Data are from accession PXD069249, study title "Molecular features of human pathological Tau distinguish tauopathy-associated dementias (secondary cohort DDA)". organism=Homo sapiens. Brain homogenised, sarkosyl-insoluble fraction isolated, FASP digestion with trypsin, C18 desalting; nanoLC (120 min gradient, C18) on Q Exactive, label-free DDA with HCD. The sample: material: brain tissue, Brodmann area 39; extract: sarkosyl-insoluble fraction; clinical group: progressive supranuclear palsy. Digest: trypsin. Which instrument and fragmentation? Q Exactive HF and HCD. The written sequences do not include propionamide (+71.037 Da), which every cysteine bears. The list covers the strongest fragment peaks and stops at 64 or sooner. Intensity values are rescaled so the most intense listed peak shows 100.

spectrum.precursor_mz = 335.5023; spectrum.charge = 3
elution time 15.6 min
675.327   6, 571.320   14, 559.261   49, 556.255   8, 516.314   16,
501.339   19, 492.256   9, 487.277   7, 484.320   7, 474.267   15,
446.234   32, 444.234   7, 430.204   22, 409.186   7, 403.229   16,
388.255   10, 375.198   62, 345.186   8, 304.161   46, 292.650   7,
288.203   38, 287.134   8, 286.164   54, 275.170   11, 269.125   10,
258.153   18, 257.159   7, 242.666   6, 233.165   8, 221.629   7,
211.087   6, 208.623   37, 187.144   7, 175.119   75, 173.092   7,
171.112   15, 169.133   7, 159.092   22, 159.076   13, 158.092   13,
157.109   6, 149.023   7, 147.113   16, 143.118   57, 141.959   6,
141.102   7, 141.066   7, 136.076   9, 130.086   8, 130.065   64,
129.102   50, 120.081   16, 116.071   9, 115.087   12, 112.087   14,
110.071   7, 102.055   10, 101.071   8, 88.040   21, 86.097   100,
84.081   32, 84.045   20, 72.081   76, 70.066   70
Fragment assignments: {"175.12": "y1+ +R", "304.16": "y2+ +E", "375.20": "y3+ +A", "446.23": "y4+ +A", "258.15": "b2+ +RT", "444.23": "b3+ +W", "559.26": "b4+ +D", "157.11": "y1-H2O+", "158.09": "y1-NH3+", "287.13": "y2-NH3+", "84.05": "imm(E-H2O)", "88.04": "imm(D)", "102.06": "imm(E)", "112.09": "imm(R-NH3)", "159.09": "imm(W)"}
Possible sequences: {"RTWDAAER": "confident, 99%"}
Modifications: none
Chemical formula: C42H65N15O14
Monoisotopic mass: 1003.4835 Da
Intensity explained: 29%
From protein: Versican core protein (VCAN, P13611)
Neutral mass: 1003.485 Da
Residues whose order the peaks leave open: R1-T2